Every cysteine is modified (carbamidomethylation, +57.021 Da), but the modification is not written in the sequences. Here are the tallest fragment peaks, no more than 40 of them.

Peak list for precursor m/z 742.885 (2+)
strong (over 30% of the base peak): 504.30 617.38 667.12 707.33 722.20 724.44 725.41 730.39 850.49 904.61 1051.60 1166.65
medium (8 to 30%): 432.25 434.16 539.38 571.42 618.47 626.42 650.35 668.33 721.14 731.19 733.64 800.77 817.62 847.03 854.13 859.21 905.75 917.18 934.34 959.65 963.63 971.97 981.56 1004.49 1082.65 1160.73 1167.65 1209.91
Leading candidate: [Acetyl]-YLDFSSIITEVR (prob. 85%)
Mods: acetylation on the N-terminus
Theoretical neutral mass: 1483.7559 Da
Intensity explained: 46%
Bonds covered: 8 of 11
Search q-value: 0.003
Order not shown by the fragments: Y1-L2, E10-R12
Annotation: b3 (434.16), y4 (504.30), y5 (617.38), y5 isotope (618.47), b5-H2O (650.35), b5 (668.33), y6 (730.39), y6 isotope (731.19), y7 (817.62), b7-H2O (850.49), y8 (904.61), y8 isotope (905.75), b8 (981.56), y9 (1051.60), b9 (1082.65), y10 (1166.65), y10 isotope (1167.65)

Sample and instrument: enzyme=trypsin. The mass spectrometer used for acquisition was LTQ Orbitrap Velos. Fragment m/z values are accurate only to about 0.5.